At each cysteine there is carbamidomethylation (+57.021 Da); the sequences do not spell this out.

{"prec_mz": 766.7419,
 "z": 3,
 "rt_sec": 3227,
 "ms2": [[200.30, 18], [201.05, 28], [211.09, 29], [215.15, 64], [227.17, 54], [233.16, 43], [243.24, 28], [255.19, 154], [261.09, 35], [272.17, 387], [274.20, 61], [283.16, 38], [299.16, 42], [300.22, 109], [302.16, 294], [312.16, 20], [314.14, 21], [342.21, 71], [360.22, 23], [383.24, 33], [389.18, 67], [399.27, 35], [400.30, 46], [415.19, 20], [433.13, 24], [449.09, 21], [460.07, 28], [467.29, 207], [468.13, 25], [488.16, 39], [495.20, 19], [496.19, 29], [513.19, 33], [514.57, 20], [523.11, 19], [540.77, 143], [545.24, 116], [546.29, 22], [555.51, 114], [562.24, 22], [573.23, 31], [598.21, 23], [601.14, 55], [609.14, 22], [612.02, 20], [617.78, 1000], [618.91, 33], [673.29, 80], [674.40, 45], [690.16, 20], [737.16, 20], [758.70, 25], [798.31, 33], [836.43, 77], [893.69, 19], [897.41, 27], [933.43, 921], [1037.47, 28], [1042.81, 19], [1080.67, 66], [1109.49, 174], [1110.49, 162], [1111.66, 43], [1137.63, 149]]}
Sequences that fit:
1) TIANIIEAYSIPDVSITHGQR (90%)
PTMs: none
Elemental formula: C101H164N28O33
Calculated monoisotopic mass: 2297.2016 Da
Explained intensity: 12%
Observed mass: 2297.204 Da
Fragment assignments:
* 215.15 = b2
* 342.21 = y3-H2O
* 360.22 = y3
* 383.24 = b4-NH3
* 400.30 = b4
* 513.19 = b5
* 555.51 = y10²⁺
* 598.21 = y5
* 612.02 = y11²⁺
* 798.31 = y7
* 897.41 = y8
* 1109.49 = y10

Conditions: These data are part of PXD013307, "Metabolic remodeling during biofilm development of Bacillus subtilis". Sample organism: Bacillus subtilis subsp. subtilis NCIB 3610 = ATCC 6051 = DSM 10. Recorded for this sample: strain: NCIB 3610; material: pellicle biofilm cells; time: 28 h. The peptides come from proteins digested with trypsin. Dissociation method: HCD. Fragment masses are of low resolution, good to about 0.5 m/z.